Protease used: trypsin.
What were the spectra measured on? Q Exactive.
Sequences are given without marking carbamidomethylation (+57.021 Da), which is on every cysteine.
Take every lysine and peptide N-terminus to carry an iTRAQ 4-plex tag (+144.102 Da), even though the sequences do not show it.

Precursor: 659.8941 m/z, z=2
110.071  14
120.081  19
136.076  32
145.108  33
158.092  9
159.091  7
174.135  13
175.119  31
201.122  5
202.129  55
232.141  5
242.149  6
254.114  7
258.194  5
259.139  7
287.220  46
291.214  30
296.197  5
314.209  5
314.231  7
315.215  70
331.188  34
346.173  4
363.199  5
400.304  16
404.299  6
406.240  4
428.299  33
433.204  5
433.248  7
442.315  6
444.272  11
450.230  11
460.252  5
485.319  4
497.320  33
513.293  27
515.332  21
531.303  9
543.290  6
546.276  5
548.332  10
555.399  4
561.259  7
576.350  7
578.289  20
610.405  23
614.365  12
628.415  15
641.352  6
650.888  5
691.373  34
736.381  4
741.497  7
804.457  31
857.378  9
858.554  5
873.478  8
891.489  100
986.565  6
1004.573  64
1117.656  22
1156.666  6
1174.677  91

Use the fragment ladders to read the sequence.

Since the precursor at m/z 659.8941 has charge 2+, its neutral mass is 1317.774 Da.

In the y series, reading runs from the C-terminus and begins at water plus a proton (19.018):
y1 175.119: +156.101 = R
y3 363.199: +188.080 = a gap, perhaps G + M, or S + T
y4 450.230: +87.031 = S
y5 578.289: +128.059 = Q
y6 691.373: +113.084 = L/I
y7 804.457: +113.084 = L/I
y8 891.489: +87.032 = S
y9 1004.573: +113.084 = L/I
y10 1117.656: +113.083 = L/I
Intact peptide (MH+) less the final y ion: 201.12 = G with the terminal +144.10

b ladder (N-terminus first), start = proton (1.007):
b1 202.129: +201.122 = G with the terminal +144.10
b2 315.215: +113.086 = L/I
b3 428.299: +113.084 = L/I
b4 515.332: +87.033 = S
b5 628.415: +113.083 = L/I
b6 741.497: +113.082 = L/I

Partial sequence: GLLSLLQS[gap 188.080]R. L is written for L/I.

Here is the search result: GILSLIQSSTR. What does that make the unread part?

The gap of 188.080 is ST, calculated 188.080.
Calculated mass 1317.774 Da; observed 1317.774 Da.

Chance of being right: 99%
Fragment matches:
175.119 → y_1+
363.199 → y_3+
450.230 → y_4+
578.289 → y_5+
691.373 → y_6+
804.457 → y_7+
891.489 → y_8+
1004.573 → y_9+
1117.656 → y_10+
202.129 → b_1+
315.215 → b_2+
428.299 → b_3+
515.332 → b_4+
628.415 → b_5+
741.497 → b_6+
158.092 → y_1-NH3+
259.139 → y_2-NH3+
346.173 → y_3-NH3+
433.204 → y_4-NH3+
561.259 → y_5-NH3+
873.478 → y_8-H2O+
986.565 → y_9-H2O+
497.320 → b_4-H2O+
610.405 → b_5-H2O+
174.135 → a_1+
287.220 → a_2+
400.304 → a_3+
650.888 → precursor-H2O++
201.122 → LS internal
242.149 → IQ internal
296.197 → ILS-H2O internal
314.209 → ILS internal
145.108 → whole tag